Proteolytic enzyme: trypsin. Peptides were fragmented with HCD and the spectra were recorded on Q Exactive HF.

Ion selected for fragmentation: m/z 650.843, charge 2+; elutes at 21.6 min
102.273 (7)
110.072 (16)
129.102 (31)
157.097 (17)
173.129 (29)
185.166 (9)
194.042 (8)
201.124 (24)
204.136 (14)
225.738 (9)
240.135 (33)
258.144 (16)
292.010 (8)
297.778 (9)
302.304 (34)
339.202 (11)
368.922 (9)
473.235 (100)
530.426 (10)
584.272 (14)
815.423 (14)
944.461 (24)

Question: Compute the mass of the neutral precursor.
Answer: That works out to 1299.671 Da: (m/z − 1.00728) × 2.

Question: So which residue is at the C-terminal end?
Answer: Lysine, K.

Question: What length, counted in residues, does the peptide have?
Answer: The peptide is 13 residues long.

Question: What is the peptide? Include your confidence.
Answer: GVTVETIQPGDGK
Confidence: high, 99%
Runners-up: none in contention

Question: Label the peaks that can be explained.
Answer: 204.136 is y2 +GK, 473.235 is y5 +PGD, 815.423 is y8 +TIQ, 944.461 is y9 +E, 157.097 is b2 +GV, 258.144 is b3 +T, 584.272 is y6-NH3, 240.135 is b3-H2O, 339.202 is b4-H2O, 129.102 is a2, 173.129 is internal VT-CO, 201.124 is internal VT

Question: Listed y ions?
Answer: y2, y5, y8 and y9.